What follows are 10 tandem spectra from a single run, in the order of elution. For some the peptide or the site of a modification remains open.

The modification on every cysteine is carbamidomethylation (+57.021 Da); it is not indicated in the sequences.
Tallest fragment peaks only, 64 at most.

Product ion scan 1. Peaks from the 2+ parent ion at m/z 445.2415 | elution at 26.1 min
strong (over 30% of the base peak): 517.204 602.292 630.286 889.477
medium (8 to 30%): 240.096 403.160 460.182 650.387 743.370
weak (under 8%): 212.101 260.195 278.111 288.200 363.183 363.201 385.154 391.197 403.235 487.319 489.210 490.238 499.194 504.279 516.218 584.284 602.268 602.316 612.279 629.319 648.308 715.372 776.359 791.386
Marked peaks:
* 260.20 = y2 +IK
* 487.32 = y5 +GGL
* 650.39 = y6 +Y
* 240.10 = b2 +QE(-18.01)
* 403.16 = b3 +Y
* 460.18 = b4 +G
* 517.20 = b5 +G
* 630.29 = b6 +L
* 743.37 = b7 +I
* 385.15 = b3-H2O
* 499.19 = b5-H2O
* 612.28 = b6-H2O
* 212.10 = a2
* 489.21 = a5
* 602.29 = a6
* 715.37 = a7
* 889.48 = parent
* 278.11 = internal-YGG
* 391.20 = internal-YGGL
Plausible peptides:
* QE(-18.01)YGGLIK	probable, 85%
Mods: dehydration on E2; Share of listed intensity explained: 94%

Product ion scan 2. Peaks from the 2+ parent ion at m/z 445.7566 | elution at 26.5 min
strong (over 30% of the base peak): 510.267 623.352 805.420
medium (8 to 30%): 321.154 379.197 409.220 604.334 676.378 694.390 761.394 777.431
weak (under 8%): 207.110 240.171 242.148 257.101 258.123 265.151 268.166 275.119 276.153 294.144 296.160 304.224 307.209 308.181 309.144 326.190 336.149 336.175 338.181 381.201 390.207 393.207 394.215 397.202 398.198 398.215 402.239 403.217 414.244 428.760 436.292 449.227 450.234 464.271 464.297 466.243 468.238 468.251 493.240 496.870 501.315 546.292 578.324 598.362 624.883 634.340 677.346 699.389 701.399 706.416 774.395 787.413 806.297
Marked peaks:
* 338.18 = y2 +YR
* 409.22 = y3 +A
* 510.27 = y4 +T
* 623.35 = y5 +I
* 694.39 = y6 +A
* 777.43 = y7 +T(-18.01)
* 268.17 = b3 +LT(-18.01)A
* 321.15 = y2-NH3
* 493.24 = y4-NH3
* 676.38 = y6-H2O
* 240.17 = a3
Plausible peptides:
* LT(-18.01)AITAYR	probable, 90%
Mods: dehydration on T2; Share of listed intensity explained: 40%

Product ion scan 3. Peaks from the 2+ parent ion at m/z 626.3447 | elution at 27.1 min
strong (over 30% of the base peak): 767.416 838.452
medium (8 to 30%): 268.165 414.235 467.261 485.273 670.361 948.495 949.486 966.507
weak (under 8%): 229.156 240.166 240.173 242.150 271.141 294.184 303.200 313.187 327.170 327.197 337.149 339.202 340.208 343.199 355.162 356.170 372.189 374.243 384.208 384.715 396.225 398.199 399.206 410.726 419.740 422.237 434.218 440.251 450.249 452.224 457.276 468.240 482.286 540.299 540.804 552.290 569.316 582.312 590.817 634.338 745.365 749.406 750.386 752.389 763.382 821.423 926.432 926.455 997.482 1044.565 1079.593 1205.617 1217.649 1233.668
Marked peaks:
* 482.29 = y4
* 569.32 = y5 +S
* 670.36 = y6 +T
* 767.42 = y7 +P
* 384.21 = y7^2
* 838.45 = y8 +A
* 966.51 = y9 +Q
* 1079.59 = y10 +L
* 540.30 = y10^2
* 590.82 = y11^2 +T
* 414.24 = b4
* 485.27 = b5 +A
* 552.29 = y5-NH3
* 327.17 = y6-NH3^2
* 749.41 = y7-H2O
* 750.39 = y7-NH3
* 821.42 = y8-NH3
* 410.73 = y8-H2O^2
* 948.50 = y9-H2O
* 949.49 = y9-NH3
* 582.31 = y11-NH3^2
* 268.17 = b3-H2O
* 396.23 = b4-H2O
* 467.26 = b5-H2O
* 468.24 = b5-NH3
* 752.39 = b8-H2O
* 457.28 = a5
* 242.15 = internal-LQ
* 313.19 = internal-LQA
* 343.20 = internal-TLQ
* 398.20 = internal-QAPT
* 540.80 = y10^2+i
Plausible peptides:
* ATLQAPTSGHIR	secure, 99%
Mods: none; Share of listed intensity explained: 79%

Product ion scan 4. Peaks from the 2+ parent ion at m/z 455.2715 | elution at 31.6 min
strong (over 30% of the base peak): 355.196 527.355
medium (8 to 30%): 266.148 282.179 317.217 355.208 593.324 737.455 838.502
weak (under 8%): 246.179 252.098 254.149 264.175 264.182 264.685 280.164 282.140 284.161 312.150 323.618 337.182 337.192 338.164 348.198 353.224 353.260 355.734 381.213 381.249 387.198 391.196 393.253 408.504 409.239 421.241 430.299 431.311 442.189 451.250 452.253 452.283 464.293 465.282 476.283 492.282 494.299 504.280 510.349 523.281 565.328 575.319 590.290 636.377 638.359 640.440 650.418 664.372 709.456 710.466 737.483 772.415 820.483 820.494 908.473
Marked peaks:
* 246.18 = y2 +VK
* 317.22 = y3 +A
* 430.30 = y4 +L
* 527.36 = y5 +P
* 264.18 = y5^2
* 640.44 = y6 +L
* 709.46 = y7 +S(-18.01)
* 838.50 = y8 +E
* 593.32 = b6
* 664.37 = b7 +A
* 820.49 = y8-H2O
* 252.10 = b3-H2O
* 575.32 = b6-H2O
* 565.33 = a6
* 280.16 = internal-S(-18.01)LP
* 282.18 = internal-PLA
* 381.25 = internal-PLAV
Plausible peptides:
* AES(-18.01)LPLAVK	favoured, 65%
* AE(-18.01)SLPLAVK	outside chance, 25%

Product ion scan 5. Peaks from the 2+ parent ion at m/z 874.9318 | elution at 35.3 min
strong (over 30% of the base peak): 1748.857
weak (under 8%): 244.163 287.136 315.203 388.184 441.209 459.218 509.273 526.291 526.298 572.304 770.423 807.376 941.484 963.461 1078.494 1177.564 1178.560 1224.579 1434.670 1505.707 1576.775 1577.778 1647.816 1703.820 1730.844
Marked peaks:
* 244.16 = y2 +PK
* 315.20 = y3 +A
* 526.30 = y5 +PN
* 770.42 = y7 +PF
* 941.48 = y9 +GN
* 1078.49 = y10 +D(+21.98)
* 1177.56 = y11 +V
* 1576.78 = y16
* 1647.82 = y17 +A
* 388.18 = b5
* 459.22 = b6 +A
* 572.30 = b7 +L
* 1434.67 = b15
* 1505.71 = b16 +A
* 509.27 = y5-NH3
* 441.21 = b6-H2O
* 1748.86 = parent
* 287.14 = internal-ASGA
* 1178.56 = y11+i
* 1577.78 = y16+i
Plausible peptides:
* TASGAALVDGNPFPNAPK plus a sodium ion in place of a proton (+21.982 Da), site not determined	probable, 90%

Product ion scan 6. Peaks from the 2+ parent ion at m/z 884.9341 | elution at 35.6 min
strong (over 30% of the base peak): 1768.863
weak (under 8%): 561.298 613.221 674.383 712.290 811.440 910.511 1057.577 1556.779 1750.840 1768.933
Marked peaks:
* 561.30 = y5
* 674.38 = y6 +I
* 811.44 = y7 +H
* 910.51 = y8 +V
* 1057.58 = y9 +F
* 1556.78 = y15
* 613.22 = b7
* 712.29 = b8 +V
* 1768.86 = parent
Plausible peptides:
* PDNGGGDVFVHISAVER	probable, 90%
Mods: none; Share of listed intensity explained: 96%

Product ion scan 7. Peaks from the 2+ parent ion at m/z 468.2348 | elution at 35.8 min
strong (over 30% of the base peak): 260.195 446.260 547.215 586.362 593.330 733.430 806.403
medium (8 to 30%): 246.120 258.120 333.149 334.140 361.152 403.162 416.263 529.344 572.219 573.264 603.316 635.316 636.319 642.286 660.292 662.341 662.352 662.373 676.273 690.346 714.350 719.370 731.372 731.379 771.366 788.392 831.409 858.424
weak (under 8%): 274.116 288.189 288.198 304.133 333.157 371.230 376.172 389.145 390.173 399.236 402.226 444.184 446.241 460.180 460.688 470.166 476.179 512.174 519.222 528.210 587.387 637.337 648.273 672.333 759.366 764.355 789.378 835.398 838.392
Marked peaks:
* 260.20 = y2 +IK
* 446.26 = y4 +GE
* 593.33 = y5 +F
* 662.35 = y6 +S(-18.01)
* 274.12 = b2 +SW
* 676.27 = b6
* 371.23 = y3-H2O
* 831.41 = y7-NH3
* 246.12 = a2
* 648.27 = a6
* 334.14 = internal-FGE
* 403.16 = internal-S(-18.01)FGE
Plausible peptides:
* SWS(-18.01)FGEIK	probable, 85%
Mods: dehydration on S3; Share of listed intensity explained: 26%

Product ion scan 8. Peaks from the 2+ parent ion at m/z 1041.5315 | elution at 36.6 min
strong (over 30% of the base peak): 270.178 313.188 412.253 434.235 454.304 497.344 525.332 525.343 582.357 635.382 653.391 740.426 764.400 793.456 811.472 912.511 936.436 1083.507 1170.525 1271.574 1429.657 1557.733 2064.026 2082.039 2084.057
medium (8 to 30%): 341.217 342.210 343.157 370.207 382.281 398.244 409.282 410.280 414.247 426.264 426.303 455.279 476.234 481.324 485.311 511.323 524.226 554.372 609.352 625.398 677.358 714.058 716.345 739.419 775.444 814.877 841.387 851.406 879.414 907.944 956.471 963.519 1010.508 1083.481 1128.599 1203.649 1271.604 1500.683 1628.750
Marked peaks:
* 434.24 = y4
* 677.36 = y7 +GSV
* 764.40 = y8 +S
* 879.41 = y9 +N(+0.98)
* 936.44 = y10 +G
* 1083.51 = y11 +F
* 1170.53 = y12 +S
* 1271.57 = y13 +T
* 1429.66 = y15 +SA
* 1500.68 = y16 +A
* 1557.73 = y17 +G
* 1628.75 = y18 +A
* 814.88 = y18^2
* 956.47 = y21^2 +VIA
* 270.18 = b3 +GLV
* 454.30 = b5 +IA
* 525.34 = b6 +A
* 582.36 = b7 +G
* 653.39 = b8 +A
* 740.43 = b9 +S
* 811.47 = b10 +A
* 912.51 = b11 +T
* 1203.65 = b14 +SFG
* 841.39 = y19-H2O^2
* 635.38 = b8-H2O
* 793.46 = b10-H2O
* 1128.60 = b13-H2O
* 497.34 = a6
* 625.40 = a8
* 2082.04 = parent
* 313.19 = internal-IAAG
Plausible peptides:
* GLVIAAGASATSFGN(+0.98)SGSVSATR	secure, 98%
Mods: deamidation on N15; Share of listed intensity explained: 66%

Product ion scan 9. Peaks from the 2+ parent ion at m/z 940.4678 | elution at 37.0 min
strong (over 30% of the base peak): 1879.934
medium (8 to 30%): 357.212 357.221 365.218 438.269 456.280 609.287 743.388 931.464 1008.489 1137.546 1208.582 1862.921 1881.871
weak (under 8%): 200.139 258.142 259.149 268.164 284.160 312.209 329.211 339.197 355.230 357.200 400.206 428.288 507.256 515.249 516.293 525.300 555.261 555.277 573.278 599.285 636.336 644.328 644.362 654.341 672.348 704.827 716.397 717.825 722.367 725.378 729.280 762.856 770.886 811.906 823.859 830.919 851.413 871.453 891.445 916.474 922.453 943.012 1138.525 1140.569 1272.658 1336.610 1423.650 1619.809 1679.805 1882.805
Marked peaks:
* 365.22 = y3 +AFK
* 609.29 = y5 +DE
* 722.37 = y6 +I
* 851.41 = y7 +Q(+0.98)
* 922.45 = y8 +A
* 1137.55 = y10 +QS
* 1208.58 = y11 +A
* 811.91 = y15^2
* 1679.81 = y16 +G
* 258.14 = b3 +TVG
* 357.21 = b4 +V
* 456.28 = b5 +V
* 672.35 = b7 +SE
* 743.39 = b8 +A
* 871.45 = b9 +Q
* 339.20 = b4-H2O
* 438.27 = b5-H2O
* 525.30 = b6-H2O
* 654.34 = b7-H2O
* 725.38 = b8-H2O
* 1140.57 = b12-H2O
* 428.29 = a5
* 644.36 = a7
* 931.46 = parent-H2O^2
* 1879.93 = parent
Plausible peptides:
* TVGVVSEAQSAQ(+0.98)IDEAFK	secure, 98%
Mods: deamidation on Q12; Share of listed intensity explained: 65%

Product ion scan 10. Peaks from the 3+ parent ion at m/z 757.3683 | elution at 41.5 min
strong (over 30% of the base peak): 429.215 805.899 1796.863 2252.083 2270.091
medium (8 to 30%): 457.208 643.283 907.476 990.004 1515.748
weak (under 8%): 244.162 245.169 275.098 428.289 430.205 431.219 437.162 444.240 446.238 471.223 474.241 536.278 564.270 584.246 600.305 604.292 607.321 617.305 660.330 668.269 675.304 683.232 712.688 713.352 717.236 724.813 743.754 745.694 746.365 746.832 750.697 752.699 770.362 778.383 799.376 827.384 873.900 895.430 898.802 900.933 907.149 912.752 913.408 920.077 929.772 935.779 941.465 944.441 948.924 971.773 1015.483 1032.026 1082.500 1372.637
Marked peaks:
* 244.16 = y2 +PK
* 428.29 = y4 +AL
* 713.35 = y13^2
* 805.90 = y15^2 +GQ
* 1796.86 = y16 +W
* 990.00 = y18^2 +T(-18.01)V
* 660.33 = y18^3
* 474.24 = b4
* 446.24 = y8-NH3^2
* 604.29 = y11-H2O^2
* 275.10 = b2-NH3
* 457.21 = b4-NH3
* 643.28 = b5-NH3
* 827.38 = b7-H2O
* 913.41 = b16-NH3^2
* 948.92 = b17-NH3^2
* 2270.09 = parent
Plausible peptides:
* QYT(-18.01)VWGQVTEGMEHVDALPK	uncertain, 40%

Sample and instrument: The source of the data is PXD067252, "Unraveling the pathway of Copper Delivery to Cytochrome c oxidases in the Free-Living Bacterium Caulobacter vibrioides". Sampled organism(s): Caulobacter vibrioides NA1000. Protease used: trypsin. The mass spectrometer was timsTOF Pro.